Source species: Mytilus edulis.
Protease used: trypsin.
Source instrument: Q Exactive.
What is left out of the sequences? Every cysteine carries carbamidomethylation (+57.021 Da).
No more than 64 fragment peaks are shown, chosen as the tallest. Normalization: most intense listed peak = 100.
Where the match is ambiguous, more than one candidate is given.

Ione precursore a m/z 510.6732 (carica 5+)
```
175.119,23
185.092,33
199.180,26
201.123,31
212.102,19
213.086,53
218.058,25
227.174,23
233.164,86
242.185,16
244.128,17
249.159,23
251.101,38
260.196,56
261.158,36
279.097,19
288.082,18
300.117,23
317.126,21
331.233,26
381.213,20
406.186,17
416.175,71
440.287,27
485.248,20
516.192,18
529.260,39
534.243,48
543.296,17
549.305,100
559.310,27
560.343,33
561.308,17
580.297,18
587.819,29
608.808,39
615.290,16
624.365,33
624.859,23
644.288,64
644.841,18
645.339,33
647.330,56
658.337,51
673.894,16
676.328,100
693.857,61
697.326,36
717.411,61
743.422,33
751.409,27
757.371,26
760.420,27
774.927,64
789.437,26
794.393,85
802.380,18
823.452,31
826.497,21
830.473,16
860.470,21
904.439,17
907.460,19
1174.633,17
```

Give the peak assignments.
y2 +IK = 260.196 | y3 +A = 331.233 | y8 = 826.497 | y11²⁺ +QHR = 624.365 | y12²⁺ +V = 673.894 | y13²⁺ +S = 717.411 | y14²⁺ +D = 774.927 | y15²⁺ +P = 823.452 | y15³⁺ = 549.305 | b2 +FL = 261.158 | b5 +KN[Deamidated]G = 561.308 | b6 +D = 676.328 | b8 +LD = 904.439 | y2-H2O = 242.185 | b4-NH3²⁺ = 244.128 | b5-H2O = 543.296 | a2 = 233.164 | int. N[Deamidated]GD = 288.082 | int. PDS = 300.117 | int. KN[Deamidated]GD = 416.175

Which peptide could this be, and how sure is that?
FLKN[Deamidated]GDLDPDSVQHRPLEGVAIK
Certainty: strong